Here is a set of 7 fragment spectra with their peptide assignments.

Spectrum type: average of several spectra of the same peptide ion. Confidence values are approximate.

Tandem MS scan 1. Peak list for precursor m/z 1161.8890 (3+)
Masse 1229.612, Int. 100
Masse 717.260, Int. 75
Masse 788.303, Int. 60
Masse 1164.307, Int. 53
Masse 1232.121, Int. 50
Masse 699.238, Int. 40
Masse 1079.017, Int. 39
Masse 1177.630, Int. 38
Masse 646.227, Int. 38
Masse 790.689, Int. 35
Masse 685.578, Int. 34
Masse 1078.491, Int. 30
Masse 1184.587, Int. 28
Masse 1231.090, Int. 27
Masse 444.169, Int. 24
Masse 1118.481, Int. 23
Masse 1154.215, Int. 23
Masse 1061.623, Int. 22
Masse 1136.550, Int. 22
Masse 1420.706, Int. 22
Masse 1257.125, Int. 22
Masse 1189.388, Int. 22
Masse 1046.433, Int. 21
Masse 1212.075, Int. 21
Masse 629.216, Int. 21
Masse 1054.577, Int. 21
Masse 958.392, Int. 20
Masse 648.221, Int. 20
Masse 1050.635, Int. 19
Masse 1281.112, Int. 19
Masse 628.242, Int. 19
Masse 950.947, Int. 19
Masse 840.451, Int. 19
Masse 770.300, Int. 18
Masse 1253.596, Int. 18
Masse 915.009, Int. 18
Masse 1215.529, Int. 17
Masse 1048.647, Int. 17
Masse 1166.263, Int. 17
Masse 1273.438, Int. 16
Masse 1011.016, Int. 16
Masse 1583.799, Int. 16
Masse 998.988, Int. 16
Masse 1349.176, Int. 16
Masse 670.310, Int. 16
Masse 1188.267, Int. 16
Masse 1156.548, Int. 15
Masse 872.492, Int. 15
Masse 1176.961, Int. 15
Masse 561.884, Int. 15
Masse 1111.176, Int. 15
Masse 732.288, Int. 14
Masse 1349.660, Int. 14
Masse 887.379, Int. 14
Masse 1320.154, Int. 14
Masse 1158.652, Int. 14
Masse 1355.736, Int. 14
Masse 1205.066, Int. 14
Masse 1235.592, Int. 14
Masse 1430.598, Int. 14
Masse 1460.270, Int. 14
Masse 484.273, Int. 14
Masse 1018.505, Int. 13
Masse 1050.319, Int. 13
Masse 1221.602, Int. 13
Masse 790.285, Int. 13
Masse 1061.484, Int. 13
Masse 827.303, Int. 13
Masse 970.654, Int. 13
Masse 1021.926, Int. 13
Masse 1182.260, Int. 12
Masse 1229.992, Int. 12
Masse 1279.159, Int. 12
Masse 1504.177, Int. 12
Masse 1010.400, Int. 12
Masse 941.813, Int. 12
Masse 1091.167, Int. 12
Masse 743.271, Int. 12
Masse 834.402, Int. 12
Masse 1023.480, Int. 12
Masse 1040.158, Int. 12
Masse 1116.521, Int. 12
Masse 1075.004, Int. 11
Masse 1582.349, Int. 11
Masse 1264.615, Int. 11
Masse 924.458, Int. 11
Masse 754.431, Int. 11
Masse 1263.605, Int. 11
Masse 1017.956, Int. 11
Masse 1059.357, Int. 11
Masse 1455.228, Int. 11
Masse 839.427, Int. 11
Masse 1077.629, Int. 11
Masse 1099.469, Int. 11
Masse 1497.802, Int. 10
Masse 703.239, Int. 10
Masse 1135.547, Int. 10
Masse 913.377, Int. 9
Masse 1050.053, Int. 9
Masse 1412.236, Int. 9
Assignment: DSGEDAAAAGISAVIPGWFSEISPMWPGEAHSLK, probability 90%
Residues the ladder does not order: D1-A6, S12-A13, P16-I22, S23-A30, H31-K34
Explained peaks:
y4: 484.273
b7: 646.227
y12^2+: 670.310
b8-18: 699.238
b8: 717.260
b9-18: 770.300
b9: 788.303
b10-18: 827.303
b11: 958.392
y19^2+: 1078.491
y21^2+: 1184.587
b14: 1215.529
y11-17: 1235.592
y23^2+: 1263.605
y24^2+: 1320.154
y28^2+: 1455.228

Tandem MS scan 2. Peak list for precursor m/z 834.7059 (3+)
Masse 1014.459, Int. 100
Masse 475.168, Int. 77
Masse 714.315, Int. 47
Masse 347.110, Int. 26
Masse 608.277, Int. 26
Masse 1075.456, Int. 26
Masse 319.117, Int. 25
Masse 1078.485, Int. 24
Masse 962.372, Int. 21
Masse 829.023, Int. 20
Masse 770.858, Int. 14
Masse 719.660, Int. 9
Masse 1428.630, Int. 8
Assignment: C(cam)WQPQDFLPDPASEGFHDEVK, probability 90%
Residues the ladder does not order: C1-W2, P4-F7, P9-D10, P11-K21
Explained peaks:
a2: 319.117
b2: 347.110
b3: 475.168
y11^2+: 608.277
y13^2+: 714.315
y14^2+: 770.858
precursor-17^3+: 829.023
b7: 962.372
y18^2+: 1014.459
b8: 1075.456
y19^2+: 1078.485

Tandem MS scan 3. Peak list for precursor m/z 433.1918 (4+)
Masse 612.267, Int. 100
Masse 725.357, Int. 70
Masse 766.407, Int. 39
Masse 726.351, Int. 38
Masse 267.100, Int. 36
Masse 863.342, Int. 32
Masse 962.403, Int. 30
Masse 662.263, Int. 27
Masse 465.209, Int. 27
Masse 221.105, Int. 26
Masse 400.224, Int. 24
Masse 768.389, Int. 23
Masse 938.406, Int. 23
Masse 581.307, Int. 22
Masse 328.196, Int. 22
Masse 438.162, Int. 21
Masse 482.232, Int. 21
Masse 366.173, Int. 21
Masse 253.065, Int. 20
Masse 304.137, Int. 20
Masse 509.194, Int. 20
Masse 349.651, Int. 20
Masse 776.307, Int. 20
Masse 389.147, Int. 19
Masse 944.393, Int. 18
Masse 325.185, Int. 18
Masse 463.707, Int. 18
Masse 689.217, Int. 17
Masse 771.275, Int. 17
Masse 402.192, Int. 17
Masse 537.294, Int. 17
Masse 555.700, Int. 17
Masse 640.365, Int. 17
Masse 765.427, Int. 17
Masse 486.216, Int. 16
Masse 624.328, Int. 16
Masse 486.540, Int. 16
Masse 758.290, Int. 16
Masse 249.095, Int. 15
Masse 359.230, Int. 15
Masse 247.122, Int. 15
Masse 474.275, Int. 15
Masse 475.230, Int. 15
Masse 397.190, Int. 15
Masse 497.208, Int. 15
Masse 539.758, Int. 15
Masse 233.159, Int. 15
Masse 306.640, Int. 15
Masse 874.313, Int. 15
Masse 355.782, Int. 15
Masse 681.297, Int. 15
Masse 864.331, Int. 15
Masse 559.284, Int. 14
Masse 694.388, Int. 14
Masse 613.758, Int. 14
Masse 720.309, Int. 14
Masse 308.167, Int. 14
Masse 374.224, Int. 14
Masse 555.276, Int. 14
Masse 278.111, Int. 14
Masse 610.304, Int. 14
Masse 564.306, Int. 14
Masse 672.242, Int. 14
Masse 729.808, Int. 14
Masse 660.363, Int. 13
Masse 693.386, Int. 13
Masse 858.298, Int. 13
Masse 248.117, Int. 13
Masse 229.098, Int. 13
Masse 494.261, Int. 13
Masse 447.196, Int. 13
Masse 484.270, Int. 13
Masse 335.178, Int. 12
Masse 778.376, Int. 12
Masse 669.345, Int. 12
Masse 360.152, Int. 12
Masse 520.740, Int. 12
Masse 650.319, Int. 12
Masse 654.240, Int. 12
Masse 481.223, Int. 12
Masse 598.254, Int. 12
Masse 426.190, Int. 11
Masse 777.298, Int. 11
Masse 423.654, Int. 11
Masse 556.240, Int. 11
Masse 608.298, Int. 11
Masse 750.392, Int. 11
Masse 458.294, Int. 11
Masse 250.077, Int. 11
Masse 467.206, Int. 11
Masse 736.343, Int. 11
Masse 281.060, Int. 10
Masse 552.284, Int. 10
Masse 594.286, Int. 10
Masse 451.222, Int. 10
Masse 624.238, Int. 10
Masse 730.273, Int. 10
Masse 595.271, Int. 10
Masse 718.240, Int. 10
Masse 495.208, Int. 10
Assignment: C(cam)IDIEHVSNMC(cam)HSK, probability 90%
Residues the ladder does not order: C1-I2, I4-H6, M10-K14
Explained peaks:
b3: 389.147
y7-17^2+: 423.654
y12^3+: 486.216
y5: 662.263
y12-17^2+: 720.309
y6-18: 758.290
y6: 776.307
y6 13C: 777.298
y7: 863.342
y7 13C: 864.331
y8-18: 944.393
y8: 962.403

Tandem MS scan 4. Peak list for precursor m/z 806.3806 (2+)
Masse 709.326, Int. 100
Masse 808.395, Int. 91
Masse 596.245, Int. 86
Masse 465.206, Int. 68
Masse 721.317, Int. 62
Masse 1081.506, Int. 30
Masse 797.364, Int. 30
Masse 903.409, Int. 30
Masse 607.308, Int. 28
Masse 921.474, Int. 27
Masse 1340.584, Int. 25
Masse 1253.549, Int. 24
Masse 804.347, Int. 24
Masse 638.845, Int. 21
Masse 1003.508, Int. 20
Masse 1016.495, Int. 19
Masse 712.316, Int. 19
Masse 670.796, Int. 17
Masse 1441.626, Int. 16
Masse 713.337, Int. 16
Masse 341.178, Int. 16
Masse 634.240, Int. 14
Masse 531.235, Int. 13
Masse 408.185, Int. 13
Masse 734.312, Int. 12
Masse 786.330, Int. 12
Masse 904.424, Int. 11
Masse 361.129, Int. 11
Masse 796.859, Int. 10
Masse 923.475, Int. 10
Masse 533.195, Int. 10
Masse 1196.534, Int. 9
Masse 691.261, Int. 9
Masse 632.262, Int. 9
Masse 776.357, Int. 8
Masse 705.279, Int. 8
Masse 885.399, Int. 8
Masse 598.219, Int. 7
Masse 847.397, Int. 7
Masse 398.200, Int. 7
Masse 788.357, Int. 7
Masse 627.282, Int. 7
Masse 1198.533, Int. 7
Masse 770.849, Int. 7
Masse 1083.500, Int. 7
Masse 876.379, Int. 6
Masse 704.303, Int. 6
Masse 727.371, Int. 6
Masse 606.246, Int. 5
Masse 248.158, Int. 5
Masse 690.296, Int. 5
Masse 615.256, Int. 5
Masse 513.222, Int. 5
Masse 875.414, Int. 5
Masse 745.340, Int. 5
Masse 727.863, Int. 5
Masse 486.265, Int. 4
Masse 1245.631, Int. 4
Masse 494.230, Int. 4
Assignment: AVTSGDC(cam)LVIMGC(cam)TK, probability 99%
Residues the ladder does not order: T14-K15
Explained peaks:
y2: 248.158
b4-18: 341.178
int TSGD: 361.129
b5-18: 398.200
y3: 408.185
y4: 465.206
int C(cam)LVI: 486.265
b6-18: 513.222
b6: 531.235
y5: 596.245
y11^2+: 627.282
y12^2+: 670.796
b7: 691.261
y6: 709.326
y13-18^2+: 712.316
y13^2+: 721.317
y14^2+: 770.849
a8: 776.357
b8-18: 786.330
precursor-18^2+: 797.364
b8: 804.347
y7: 808.395
a9: 875.414
b9-18: 885.399
b9: 903.409
b9 13C: 904.424
y8: 921.474
b10: 1016.495
y9: 1081.506
y10: 1196.534
y11: 1253.549
y12: 1340.584
y13: 1441.626

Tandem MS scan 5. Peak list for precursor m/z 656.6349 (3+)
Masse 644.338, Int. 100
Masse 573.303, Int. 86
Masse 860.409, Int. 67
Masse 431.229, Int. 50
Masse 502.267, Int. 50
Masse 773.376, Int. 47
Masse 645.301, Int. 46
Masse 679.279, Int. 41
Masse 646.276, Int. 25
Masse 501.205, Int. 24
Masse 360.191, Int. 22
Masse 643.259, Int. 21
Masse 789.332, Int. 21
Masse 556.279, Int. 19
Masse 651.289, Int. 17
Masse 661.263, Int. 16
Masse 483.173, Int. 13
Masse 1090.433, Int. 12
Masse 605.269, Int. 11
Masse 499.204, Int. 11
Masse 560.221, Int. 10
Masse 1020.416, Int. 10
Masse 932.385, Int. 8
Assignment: AASSSSSTPSSSASEAAAAGQR, probability 90%
Residues the ladder does not order: A1-T8, P9-A13, G20-R22
Explained peaks:
y3: 360.191
y4: 431.229
y5: 502.267
y6-17: 556.279
b7-18: 560.221
y6: 573.303
y7: 644.338
y14^2+: 645.301
a8: 651.289
b8-18: 661.263
b8: 679.279
y8: 773.376
y9: 860.409
b11-18: 932.385
b13-18: 1090.433

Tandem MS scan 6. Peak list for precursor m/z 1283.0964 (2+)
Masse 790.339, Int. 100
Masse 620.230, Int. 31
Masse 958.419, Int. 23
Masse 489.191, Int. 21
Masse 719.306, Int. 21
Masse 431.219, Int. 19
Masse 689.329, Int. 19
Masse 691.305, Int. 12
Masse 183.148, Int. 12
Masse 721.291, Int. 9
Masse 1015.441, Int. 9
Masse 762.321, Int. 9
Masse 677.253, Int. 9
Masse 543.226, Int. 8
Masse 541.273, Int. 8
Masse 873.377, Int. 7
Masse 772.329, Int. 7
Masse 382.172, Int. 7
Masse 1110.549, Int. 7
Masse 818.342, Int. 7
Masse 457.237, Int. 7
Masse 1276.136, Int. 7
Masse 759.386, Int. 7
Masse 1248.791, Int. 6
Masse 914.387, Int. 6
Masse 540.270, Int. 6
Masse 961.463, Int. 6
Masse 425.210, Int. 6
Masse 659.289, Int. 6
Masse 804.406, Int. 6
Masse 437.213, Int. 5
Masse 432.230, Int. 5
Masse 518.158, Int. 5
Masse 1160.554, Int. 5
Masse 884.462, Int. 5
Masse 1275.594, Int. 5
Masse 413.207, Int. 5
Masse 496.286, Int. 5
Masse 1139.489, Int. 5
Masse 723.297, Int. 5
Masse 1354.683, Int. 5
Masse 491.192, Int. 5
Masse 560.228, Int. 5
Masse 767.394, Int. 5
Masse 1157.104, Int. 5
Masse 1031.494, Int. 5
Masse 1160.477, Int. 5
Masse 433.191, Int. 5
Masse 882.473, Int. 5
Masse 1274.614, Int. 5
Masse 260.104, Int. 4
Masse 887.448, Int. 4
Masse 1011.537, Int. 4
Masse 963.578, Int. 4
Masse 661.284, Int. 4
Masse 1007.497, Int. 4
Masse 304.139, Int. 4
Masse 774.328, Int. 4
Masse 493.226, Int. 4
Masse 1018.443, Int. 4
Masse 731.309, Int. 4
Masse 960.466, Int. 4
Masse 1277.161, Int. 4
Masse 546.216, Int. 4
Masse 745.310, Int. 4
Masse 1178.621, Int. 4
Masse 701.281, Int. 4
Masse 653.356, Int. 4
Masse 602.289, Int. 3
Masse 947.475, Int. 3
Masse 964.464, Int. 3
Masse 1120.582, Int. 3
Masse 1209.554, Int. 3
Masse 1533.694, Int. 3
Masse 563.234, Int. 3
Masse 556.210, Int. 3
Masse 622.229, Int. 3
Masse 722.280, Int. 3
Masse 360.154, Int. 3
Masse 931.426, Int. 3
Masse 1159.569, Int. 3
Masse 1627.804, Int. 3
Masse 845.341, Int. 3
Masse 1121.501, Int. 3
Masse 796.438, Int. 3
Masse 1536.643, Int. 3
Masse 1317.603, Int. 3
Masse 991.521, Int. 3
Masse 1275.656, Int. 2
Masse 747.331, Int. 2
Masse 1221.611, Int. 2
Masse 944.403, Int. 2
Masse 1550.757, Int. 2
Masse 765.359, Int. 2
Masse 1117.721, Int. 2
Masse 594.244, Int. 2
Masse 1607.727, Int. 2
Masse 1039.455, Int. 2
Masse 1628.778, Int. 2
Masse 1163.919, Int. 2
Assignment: DIMEMVAPAGPMYQAGTLSGNPLAM, probability 99%
Residues the ladder does not order: D1-M3, P8-A9, P11-Y13, G16-L18, G20-N21, P22-M25
Explained peaks:
b3: 360.154
y4: 431.219
y4 13C: 432.230
b4: 489.191
int MEMV: 491.192
y6: 602.289
b5: 620.230
y7: 689.329
a6: 691.305
b6-18: 701.281
b6: 719.306
b7-18: 772.329
b7: 790.339
b9: 958.419
y10: 960.466
b10: 1015.441
y11: 1031.494
y12: 1159.569
y15-17: 1533.694
y16: 1607.727

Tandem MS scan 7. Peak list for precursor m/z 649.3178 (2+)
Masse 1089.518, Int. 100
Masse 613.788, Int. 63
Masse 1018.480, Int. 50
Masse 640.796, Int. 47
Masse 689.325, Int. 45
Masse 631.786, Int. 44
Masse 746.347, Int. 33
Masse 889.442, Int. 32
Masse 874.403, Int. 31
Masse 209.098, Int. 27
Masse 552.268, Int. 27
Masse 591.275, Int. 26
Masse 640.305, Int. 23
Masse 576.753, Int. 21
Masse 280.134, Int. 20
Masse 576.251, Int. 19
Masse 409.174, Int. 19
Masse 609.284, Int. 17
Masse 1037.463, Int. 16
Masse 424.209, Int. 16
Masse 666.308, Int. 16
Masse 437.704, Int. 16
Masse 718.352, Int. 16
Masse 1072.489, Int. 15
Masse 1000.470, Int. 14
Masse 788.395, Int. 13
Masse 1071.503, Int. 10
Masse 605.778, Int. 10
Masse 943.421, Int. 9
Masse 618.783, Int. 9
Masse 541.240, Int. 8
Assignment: AHAETVHQYNK, probability 99%
Residues the ladder does not order: none
Explained peaks:
b2: 209.098
b3: 280.134
b4: 409.174
y3: 424.209
b8^2+: 437.704
y4: 552.268
b10^2+: 576.251
b10^2+ 13C: 576.753
b6-18: 591.275
b6: 609.284
y10^2+: 613.788
precursor-18^2+: 640.305
precursor-17^2+: 640.796
y5: 689.325
a7: 718.352
b7: 746.347
y6: 788.395
b8: 874.403
y7: 889.442
y8-18: 1000.470
y8: 1018.480
b9: 1037.463
y9-18: 1071.503
y9-17: 1072.489
y9: 1089.518

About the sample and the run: Material from Zea mays was analysed. Peptides were fragmented with CID.